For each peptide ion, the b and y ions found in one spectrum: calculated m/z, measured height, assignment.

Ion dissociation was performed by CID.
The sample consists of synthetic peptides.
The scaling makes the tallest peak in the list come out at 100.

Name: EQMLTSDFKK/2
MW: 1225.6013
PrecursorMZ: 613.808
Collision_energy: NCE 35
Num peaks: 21
258.108 12 b2
275.208 3 y2
363.195 1 y6++
389.149 8 b3
419.737 2 y7++
422.276 29 y3
485.257 21 y8++
502.233 5 b4
537.303 9 y4
540.755 14 b9++
549.287 10 y9++
603.281 1 b5
624.335 37 y5
690.313 2 b6
725.383 100 y6
805.340 7 b7
838.467 49 y7
952.408 4 b8
969.507 51 y8
1080.503 7 b9
1097.566 1 y9

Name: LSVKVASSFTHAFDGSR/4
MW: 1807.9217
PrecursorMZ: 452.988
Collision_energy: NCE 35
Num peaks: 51
160.090 1 y3++
175.119 8 y1
201.123 50 b2
262.151 3 y2
264.181 2 b5++
291.138 4 y5++
297.475 2 y8+++
299.700 16 b6++
300.192 6 b3
319.172 21 y3
326.656 7 y6++
343.216 12 b7++
346.498 21 y9+++
375.509 36 y10+++
386.549 23 b11+++
386.732 23 b8++
395.186 18 y7++
404.520 38 y11+++
410.228 35 b12+++
428.199 16 y12+++
428.287 16 b4
434.199 39 y4
445.709 50 y8++
459.250 2 b13+++
460.266 3 b9++
461.221 2 y13+++
497.593 31 b14+++
503.920 56 y14+++
516.600 8 b15+++
519.244 96 y9++
545.611 3 b16+++
562.760 54 y10++
579.319 18 b11++
581.268 32 y5
598.392 24 b6
606.276 100 y11++
614.838 21 b12++
641.794 43 y12++
652.305 20 y6
685.424 12 b7
688.372 7 b13++
691.328 69 y13++
745.886 1 b14++
755.376 10 y14++
772.456 8 b8
774.396 2 b15++
789.364 3 y7
817.912 1 b16++
890.411 1 y8
1020.572 1 b10
1037.480 1 y9

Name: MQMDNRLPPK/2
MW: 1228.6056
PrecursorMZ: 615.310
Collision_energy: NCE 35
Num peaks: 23
244.166 30 y2
260.106 24 b2
341.218 53 y3
388.663 8 b6++
391.147 4 b3
420.240 3 y7++
445.205 5 b7++
454.302 7 y4
485.761 24 y8++
493.731 9 b8++
506.174 18 b4
542.257 18 b9++
549.790 17 y9++
610.404 2 y5
620.217 1 b5
724.446 33 y6
776.318 17 b6
839.473 20 y7
889.402 100 b7
970.514 54 y8
986.455 35 b8
1083.507 16 b9
1098.572 2 y9

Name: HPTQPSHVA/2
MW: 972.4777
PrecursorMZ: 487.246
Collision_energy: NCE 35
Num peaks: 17
189.123 3 y2
235.119 55 b2
324.659 2 b6++
326.182 3 y3
336.167 1 b3
370.190 5 y7++
393.188 46 b7++
413.214 1 y4
418.717 49 y8++
442.722 100 b8++
464.225 7 b4
510.267 11 y5
638.326 3 y6
648.310 5 b6
739.373 38 y7
785.369 11 b7
836.426 16 y8

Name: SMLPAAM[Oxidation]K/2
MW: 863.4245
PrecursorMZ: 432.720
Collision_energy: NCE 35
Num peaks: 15
147.113 1 y1
219.080 40 b2
267.141 1 y5++
294.148 1 y2
323.683 16 y6++
332.164 39 b3
365.185 1 y3
389.204 1 y7++
436.222 1 y4
500.254 1 b5
533.275 100 y5
571.291 1 b6
646.359 55 y6
718.326 1 b7
777.400 1 y7

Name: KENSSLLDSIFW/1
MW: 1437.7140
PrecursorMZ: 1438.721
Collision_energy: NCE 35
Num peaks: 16
459.220 1 b4
546.252 2 b5
552.282 1 y4
659.336 9 b6
667.309 1 y5
772.420 20 b7
780.393 1 y6
887.447 61 b8
893.477 1 y7
974.479 12 b9
980.509 1 y8
1067.541 1 y9
1087.563 91 b10
1181.584 2 y10
1234.631 100 b11
1310.626 1 y11

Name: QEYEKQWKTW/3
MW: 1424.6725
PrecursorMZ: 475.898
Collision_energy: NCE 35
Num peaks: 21
205.097 18 y1
258.108 8 b2
306.145 12 y2
310.663 5 y4++
339.658 3 b5++
374.692 36 y5++
421.172 10 b3
434.240 17 y3
438.740 68 y6++
503.261 35 y7++
550.214 5 b4
560.775 5 b8++
584.793 100 y8++
611.299 34 b9++
620.319 44 y4
649.314 15 y9++
678.309 14 b5
748.378 7 y5
806.368 1 b6
876.473 1 y6
992.447 1 b7